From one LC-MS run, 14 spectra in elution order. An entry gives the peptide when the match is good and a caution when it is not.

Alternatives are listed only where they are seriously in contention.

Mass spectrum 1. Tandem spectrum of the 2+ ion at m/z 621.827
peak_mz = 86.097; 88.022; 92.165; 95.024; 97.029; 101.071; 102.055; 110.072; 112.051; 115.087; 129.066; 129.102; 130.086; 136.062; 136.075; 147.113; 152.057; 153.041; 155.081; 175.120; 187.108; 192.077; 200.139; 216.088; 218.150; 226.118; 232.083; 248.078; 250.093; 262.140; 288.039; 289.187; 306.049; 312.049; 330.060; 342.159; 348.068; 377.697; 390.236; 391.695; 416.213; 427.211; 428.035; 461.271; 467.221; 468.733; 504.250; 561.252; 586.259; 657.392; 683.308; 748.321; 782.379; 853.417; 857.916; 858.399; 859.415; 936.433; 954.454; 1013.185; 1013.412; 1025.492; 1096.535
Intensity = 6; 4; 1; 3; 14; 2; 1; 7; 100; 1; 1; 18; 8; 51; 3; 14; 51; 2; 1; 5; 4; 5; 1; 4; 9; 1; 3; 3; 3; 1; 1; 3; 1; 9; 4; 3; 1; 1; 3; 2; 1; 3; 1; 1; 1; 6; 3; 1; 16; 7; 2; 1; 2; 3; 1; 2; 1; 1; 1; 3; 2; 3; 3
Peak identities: 101.071 immonium Q; 129.102 y1-H2O; 130.086 y1-NH3; 147.113 y1; 200.139 y2-H2O; 218.150 y2; 289.187 y3; 342.159 b6++; 390.236 y4; 391.695 b7++; 427.211 b8++; 461.271 y5; 468.733 b9-H2O++; 504.250 b10-H2O++; 586.259 b5; 657.392 y7; 683.308 b6; 782.379 b7; 853.417 b8; 954.454 b9; 1025.492 b10; 1096.535 b11
Shortlist:
  [Formyl]-RQASDPVATAAK: low, 50%
  RQAS[Formyl]DPVATAAK: very low, 5%
  something else: low, 45%

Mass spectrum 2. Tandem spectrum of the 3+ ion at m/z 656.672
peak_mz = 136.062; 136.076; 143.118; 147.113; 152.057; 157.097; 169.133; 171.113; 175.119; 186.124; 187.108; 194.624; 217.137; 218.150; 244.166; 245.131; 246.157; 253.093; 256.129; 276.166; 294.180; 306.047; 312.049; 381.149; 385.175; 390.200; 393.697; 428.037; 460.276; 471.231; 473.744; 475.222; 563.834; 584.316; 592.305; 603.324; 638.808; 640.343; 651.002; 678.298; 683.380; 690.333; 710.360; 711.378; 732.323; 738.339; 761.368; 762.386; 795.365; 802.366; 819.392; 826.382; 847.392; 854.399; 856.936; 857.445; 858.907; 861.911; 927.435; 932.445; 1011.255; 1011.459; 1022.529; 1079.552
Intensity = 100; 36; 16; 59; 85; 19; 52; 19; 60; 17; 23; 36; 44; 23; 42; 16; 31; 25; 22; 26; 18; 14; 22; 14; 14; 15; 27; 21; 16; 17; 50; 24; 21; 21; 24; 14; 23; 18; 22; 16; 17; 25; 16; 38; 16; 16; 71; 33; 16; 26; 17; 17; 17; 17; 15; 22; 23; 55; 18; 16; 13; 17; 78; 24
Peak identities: 147.113 y1; 218.150 y2; 256.129 b2; 385.175 b3; 460.276 y4; 473.744 y9++; 640.343 b5; 651.002 prec-NH3+++; 683.380 a6; 690.333 y6; 711.378 b6; 761.368 y7; 819.392 b15++; 856.936 y16++; 857.445 y16++ M+1; 1022.529 b9; 1079.552 b10
Shortlist:
  [Formyl]-VQEVRAPVDGKADDELAK: high, 85%
  something else: very low, 15%

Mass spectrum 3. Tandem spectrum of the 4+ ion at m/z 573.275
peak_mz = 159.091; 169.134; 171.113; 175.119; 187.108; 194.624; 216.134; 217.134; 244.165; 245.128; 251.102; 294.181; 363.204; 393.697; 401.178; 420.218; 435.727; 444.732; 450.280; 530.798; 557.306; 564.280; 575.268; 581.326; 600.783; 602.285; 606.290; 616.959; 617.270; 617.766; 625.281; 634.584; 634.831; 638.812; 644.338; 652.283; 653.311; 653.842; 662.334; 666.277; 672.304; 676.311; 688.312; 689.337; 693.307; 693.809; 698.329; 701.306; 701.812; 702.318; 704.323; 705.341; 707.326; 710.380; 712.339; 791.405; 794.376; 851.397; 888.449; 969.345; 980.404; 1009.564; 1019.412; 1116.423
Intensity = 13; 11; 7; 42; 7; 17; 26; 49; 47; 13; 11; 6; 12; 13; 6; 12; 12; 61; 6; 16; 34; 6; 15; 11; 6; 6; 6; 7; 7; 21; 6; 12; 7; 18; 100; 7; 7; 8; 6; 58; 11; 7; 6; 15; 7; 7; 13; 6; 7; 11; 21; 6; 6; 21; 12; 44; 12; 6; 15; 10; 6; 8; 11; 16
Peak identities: -
Shortlist: no peptide assigned

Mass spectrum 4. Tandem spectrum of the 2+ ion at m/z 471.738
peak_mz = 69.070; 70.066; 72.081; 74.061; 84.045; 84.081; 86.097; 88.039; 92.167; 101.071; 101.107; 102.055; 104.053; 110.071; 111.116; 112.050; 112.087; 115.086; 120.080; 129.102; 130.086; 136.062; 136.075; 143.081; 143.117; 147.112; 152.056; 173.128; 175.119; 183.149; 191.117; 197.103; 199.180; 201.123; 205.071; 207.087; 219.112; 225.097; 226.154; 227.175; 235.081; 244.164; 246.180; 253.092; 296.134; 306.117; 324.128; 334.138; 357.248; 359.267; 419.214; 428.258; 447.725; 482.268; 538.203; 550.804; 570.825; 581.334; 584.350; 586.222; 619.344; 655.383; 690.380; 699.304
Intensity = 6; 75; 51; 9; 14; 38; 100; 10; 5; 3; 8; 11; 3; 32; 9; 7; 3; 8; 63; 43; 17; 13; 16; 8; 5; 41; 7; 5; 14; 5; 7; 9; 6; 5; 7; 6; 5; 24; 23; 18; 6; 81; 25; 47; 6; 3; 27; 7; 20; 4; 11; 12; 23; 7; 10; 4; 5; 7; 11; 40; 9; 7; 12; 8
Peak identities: 70.066 immonium P; 84.081 immonium K-NH3; 86.097 immonium L/I; 88.039 a1; 101.107 immonium K; 110.071 immonium H; 120.080 immonium F; 129.102 y1-H2O; 130.086 y1-NH3; 147.112 y1; 191.117 int. AF-CO; 219.112 int. AF; 225.097 a2; 226.154 y2-H2O; 235.081 b2-H2O; 244.164 y2; 253.092 b2; 296.134 a3; 306.117 b3-H2O; 324.128 b3; 334.138 int. AFD; 357.248 y3; 586.222 b5; 619.344 y5; 690.380 y6; 699.304 b6
Shortlist:
  [Formyl]-SHAFDLPK: high, 85%
  something else: very low, 15%

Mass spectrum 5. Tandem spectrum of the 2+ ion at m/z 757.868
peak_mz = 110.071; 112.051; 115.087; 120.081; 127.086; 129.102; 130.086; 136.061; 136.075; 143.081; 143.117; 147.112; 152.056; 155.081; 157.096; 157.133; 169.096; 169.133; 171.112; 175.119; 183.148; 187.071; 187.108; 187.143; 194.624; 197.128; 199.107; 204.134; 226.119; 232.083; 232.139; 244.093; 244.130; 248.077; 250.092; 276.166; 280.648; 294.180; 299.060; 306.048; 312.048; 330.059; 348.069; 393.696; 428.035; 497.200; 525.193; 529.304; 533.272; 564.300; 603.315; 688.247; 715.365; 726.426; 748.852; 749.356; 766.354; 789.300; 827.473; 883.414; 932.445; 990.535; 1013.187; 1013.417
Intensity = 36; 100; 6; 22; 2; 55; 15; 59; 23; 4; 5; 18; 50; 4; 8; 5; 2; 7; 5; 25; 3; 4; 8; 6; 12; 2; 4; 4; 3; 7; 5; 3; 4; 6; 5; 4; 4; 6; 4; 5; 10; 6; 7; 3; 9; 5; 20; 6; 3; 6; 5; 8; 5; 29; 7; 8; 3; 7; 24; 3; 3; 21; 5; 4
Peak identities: 110.071 immonium H; 136.075 immonium Y; 175.119 y1; 497.200 a4; 525.193 b4; 564.300 y9++; 726.426 y6; 748.852 prec-H2O++; 749.356 prec-NH3++; 789.300 b6; 827.473 y7; 990.535 y8
Shortlist:
  [Formyl]-TEEHYTPLNNIR: very low, 30%
  something else: moderate, 70%

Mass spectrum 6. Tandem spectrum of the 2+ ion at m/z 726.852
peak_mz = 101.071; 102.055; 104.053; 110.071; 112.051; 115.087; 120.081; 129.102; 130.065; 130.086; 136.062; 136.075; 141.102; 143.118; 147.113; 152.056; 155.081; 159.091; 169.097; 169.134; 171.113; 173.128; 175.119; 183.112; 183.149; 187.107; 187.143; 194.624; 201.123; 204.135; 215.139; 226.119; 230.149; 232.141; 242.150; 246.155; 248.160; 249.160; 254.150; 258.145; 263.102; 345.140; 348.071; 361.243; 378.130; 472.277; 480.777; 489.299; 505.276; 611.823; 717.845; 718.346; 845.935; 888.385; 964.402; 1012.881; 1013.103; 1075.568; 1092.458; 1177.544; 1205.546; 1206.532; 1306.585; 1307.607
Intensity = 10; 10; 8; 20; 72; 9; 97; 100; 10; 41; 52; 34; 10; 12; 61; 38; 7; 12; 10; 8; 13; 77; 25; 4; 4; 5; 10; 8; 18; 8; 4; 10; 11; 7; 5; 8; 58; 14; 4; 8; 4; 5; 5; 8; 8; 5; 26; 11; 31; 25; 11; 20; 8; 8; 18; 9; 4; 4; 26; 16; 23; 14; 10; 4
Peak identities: 101.071 immonium Q; 120.081 immonium F; 129.102 y1-H2O; 130.086 y1-NH3; 147.113 y1; 230.149 y2-H2O; 248.160 y2; 361.243 y3; 378.130 b3; 472.277 y4-NH3; 480.777 y8++; 489.299 y4; 611.823 y10++; 717.845 prec-H2O++; 718.346 prec-NH3++; 964.402 b8; 1075.568 y9; 1092.458 b9; 1177.544 a10; 1205.546 b10; 1306.585 b11
Shortlist:
  [Formyl]-SDFDSLRDQITK: high, 90%

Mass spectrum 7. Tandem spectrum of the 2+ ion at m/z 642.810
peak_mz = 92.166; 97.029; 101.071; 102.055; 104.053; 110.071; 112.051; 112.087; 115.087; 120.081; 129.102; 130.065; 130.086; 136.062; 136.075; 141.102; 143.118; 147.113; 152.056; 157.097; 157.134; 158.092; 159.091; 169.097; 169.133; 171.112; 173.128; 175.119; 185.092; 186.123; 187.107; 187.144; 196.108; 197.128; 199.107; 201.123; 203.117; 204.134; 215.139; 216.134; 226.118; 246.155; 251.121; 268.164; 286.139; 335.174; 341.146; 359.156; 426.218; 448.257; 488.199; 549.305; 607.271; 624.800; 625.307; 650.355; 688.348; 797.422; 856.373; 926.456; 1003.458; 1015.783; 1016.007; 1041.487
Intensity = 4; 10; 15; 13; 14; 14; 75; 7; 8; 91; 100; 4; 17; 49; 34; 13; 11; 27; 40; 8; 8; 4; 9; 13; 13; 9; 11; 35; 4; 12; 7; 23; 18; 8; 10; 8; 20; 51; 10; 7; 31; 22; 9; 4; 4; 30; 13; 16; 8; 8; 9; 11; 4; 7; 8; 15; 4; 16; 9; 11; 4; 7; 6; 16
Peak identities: 102.055 immonium E; 104.053 immonium M; 120.081 immonium F; 129.102 y1-H2O; 130.086 y1-NH3; 147.113 y1; 186.123 y2-H2O; 187.107 y2-NH3; 204.134 y2; 216.134 a2; 226.118 b2-H2O; 335.174 y3; 341.146 b3-H2O; 359.156 b3; 448.257 y4; 488.199 b4; 549.305 y5; 650.355 y6; 797.422 y7; 926.456 y8; 1041.487 y9
Shortlist:
  [Formyl]-SKDEFTTLMGK: high, 90%

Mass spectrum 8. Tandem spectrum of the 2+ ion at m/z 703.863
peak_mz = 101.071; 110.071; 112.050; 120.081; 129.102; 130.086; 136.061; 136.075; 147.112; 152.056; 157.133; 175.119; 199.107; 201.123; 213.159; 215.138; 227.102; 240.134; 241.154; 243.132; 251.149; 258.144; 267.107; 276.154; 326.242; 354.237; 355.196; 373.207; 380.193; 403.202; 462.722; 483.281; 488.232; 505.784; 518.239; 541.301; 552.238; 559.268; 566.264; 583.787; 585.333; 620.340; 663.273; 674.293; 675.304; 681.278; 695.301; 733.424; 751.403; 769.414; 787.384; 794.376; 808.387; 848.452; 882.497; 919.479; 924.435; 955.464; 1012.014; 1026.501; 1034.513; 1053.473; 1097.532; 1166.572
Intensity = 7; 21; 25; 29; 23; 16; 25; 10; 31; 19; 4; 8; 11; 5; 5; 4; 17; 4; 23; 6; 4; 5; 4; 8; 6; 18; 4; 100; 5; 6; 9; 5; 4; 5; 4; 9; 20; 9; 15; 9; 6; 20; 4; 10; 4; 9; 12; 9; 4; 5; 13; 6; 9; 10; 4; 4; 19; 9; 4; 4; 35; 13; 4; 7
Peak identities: 110.071 immonium H; 129.102 y1-H2O; 130.086 y1-NH3; 147.112 y1; 199.107 int. PE-CO; 213.159 a2; 215.138 int. IE-CO; 227.102 int. PE; 241.154 b2; 243.132 int. IE; 251.149 int. HL; 258.144 y2-H2O; 267.107 int. EH; 276.154 y2; 326.242 a3; 354.237 b3; 355.196 y3-H2O; 373.207 y3; 380.193 int. IEH; 462.722 y8++; 483.281 b4; 488.232 y4; 518.239 y9-H2O++; 559.268 y5; 583.787 y10++; 620.340 b5; 674.293 y6; 733.424 b6; 787.384 y7; 848.452 b7; 919.479 b8; 924.435 y8; 1034.513 b9; 1053.473 y9; 1166.572 y10
Shortlist:
  [Formyl]-IVIEHLDADPEK: high, 90%

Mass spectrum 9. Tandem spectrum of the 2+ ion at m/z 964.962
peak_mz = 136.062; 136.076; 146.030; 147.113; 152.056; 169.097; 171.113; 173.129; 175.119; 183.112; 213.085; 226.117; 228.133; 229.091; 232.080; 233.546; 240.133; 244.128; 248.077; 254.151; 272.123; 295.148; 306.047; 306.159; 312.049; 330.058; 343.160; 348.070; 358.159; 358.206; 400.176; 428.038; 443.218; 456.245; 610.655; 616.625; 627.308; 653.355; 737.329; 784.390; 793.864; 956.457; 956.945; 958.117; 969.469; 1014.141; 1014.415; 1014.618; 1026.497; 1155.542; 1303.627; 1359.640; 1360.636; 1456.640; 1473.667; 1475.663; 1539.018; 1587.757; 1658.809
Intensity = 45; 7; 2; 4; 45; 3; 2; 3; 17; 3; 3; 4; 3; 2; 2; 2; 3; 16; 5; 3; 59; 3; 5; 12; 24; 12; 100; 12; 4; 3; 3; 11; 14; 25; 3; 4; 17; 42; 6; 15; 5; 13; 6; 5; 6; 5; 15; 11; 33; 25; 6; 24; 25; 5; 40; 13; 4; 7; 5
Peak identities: 171.113 int. VA; 175.119 y1; 228.133 int. IN; 244.128 a3; 272.123 b3; 306.159 y2; 343.160 b4; 443.218 y3; 456.245 b5; 627.308 b7; 653.355 y5; 737.329 y13++; 784.390 y6; 969.469 y8; 1026.497 y9; 1155.542 y10; 1359.640 y12; 1360.636 y12 M+1; 1456.640 y13-NH3; 1473.667 y13
Shortlist:
  [Formyl]-SGVAINGFEGGQMPLHMR: high, 85%
  something else: very low, 15%

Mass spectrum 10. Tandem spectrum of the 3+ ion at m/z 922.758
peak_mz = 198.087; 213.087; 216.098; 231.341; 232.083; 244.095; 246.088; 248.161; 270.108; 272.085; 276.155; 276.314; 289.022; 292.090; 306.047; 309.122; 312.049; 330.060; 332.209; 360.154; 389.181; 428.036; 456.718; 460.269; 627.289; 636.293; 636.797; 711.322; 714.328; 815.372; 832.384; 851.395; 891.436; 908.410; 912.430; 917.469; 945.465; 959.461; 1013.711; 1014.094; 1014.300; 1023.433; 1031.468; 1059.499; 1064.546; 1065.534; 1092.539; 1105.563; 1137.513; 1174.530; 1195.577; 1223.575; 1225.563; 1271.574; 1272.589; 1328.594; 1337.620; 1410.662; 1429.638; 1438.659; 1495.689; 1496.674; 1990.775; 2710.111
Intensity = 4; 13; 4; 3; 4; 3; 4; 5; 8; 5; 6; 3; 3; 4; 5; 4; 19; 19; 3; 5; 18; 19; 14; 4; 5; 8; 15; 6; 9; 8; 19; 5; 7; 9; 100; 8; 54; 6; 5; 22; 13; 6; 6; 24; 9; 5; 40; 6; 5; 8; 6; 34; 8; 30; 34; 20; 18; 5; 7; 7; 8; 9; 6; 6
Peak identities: 198.087 int. NT-H2O; 213.087 int. PD; 216.098 int. NT; 248.161 y2; 270.108 int. GPD; 272.085 b3-H2O; 360.154 b7++; 456.718 y8++; 627.289 y5; 636.293 y11++; 711.322 b13-NH3++; 714.328 y6; 815.372 y7; 832.384 b8; 912.430 y8; 917.469 a9; 945.465 b9; 1059.499 y9; 1092.539 b10; 1174.530 y10; 1195.577 a11; 1223.575 b11; 1271.574 y11; 1328.594 y12; 1337.620 b12; 1410.662 a13; 1429.638 y13; 1438.659 b13; 1495.689 b14
Shortlist:
  [Formyl]-SSSTGDRILFMNTGPDFPTSSYETK: moderate, 80%
  something else: very low, 20%

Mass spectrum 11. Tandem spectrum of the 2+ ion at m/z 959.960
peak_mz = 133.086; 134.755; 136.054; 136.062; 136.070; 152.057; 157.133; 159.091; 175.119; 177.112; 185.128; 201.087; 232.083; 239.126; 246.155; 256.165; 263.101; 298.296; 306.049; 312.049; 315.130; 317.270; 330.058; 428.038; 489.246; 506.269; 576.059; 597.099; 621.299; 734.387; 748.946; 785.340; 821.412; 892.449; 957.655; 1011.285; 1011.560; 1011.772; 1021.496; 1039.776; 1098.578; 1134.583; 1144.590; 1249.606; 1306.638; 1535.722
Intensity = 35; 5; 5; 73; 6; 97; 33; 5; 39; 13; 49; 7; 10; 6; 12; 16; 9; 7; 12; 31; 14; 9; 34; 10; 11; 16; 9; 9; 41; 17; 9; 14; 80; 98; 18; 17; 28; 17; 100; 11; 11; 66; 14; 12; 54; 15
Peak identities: 157.133 a2; 159.091 immonium W; 175.119 y1; 185.128 b2; 201.087 int. AE; 256.165 b3; 315.130 int. AEN; 489.246 y3-NH3; 506.269 y3; 621.299 y4; 734.387 y5; 785.340 b8; 821.412 y6; 892.449 y7; 1021.496 y8; 1134.583 y9; 1249.606 y10; 1306.638 y11
Shortlist:
  ALAENNGDIEASIDW[Dioxidation]LR: high, 90%

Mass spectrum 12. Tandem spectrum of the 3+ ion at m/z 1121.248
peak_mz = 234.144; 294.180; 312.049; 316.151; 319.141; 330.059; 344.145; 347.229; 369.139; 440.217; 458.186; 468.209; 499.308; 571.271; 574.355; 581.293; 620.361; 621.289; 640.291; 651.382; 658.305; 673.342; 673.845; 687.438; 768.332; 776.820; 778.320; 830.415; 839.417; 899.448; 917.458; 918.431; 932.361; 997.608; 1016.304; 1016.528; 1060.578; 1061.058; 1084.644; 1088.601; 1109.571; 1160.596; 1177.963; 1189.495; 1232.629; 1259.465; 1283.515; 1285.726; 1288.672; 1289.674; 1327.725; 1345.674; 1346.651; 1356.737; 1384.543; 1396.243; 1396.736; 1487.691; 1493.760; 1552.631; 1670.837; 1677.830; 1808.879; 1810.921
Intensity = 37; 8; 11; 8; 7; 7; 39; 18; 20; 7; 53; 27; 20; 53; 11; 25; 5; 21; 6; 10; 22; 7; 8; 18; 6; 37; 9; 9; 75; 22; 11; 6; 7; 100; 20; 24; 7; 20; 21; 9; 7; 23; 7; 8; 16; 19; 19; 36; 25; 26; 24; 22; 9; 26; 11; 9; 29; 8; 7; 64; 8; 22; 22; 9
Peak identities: 234.144 y2; 316.151 a3; 344.145 b3; 347.229 y3; 458.186 b4; 499.308 y10++; 571.271 b5; 574.355 y5; 640.291 b6-H2O; 658.305 b6; 687.438 y6; 899.448 b8; 997.608 y10; 1060.578 y22++; 1084.644 y11; 1285.726 y13; 1288.672 y26++; 1356.737 y14; 1396.243 y28++; 1670.837 b16
Shortlist:
  [Formyl]-SDLNLSQIETIRGGSASTFASNSPGGVINLISK: high, 85%
  something else: very low, 15%

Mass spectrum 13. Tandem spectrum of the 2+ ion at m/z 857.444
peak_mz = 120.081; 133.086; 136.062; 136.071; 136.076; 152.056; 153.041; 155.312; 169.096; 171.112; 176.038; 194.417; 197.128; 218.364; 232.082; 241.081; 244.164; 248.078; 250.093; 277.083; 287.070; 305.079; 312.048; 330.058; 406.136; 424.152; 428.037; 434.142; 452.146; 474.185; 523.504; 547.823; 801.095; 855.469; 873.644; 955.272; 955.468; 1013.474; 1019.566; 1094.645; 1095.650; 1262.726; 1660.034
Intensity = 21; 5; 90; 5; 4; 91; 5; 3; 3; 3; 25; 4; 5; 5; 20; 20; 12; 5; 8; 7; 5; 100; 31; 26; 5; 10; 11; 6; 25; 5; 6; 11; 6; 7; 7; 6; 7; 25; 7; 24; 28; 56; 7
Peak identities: 120.081 immonium F; 176.038 b1; 241.081 b2-CH4SO; 244.164 y2; 277.083 a2; 287.070 b2-H2O; 305.079 b2; 424.152 a3; 434.142 b3-H2O; 452.146 b3; 547.823 y10++; 1094.645 y10; 1095.650 y10 M+1; 1262.726 y12
Shortlist:
  [Formyl]-M[Oxidation]EFPAPVIEIAVEPK: low, 40%
  something else: low, 60%

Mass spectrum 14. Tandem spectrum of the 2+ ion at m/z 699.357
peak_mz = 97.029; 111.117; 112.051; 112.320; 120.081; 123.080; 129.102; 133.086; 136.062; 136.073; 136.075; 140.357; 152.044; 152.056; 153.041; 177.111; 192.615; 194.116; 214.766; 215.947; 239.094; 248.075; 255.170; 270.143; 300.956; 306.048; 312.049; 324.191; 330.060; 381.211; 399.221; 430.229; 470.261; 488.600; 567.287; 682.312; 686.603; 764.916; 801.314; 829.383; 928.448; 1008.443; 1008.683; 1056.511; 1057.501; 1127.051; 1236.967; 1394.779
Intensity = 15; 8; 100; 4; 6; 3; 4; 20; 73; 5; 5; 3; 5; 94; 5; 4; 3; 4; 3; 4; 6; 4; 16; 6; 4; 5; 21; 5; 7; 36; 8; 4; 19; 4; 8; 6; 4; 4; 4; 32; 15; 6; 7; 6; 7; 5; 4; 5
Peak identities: 120.081 immonium F; 255.170 b2; 324.191 b3-H2O; 381.211 b4-H2O; 399.221 b4; 470.261 b5; 567.287 y5; 682.312 y6; 829.383 y7; 928.448 y8; 1056.511 y10
Shortlist:
  [Formyl]-LLSGAVFDSSFAR: high, 90%

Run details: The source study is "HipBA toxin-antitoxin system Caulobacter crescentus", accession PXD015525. The origin of the sample is Caulobacter vibrioides NA1000. Proteolysis was carried out with trypsin. The instrument was Q Exactive, and the fragmentation method was HCD.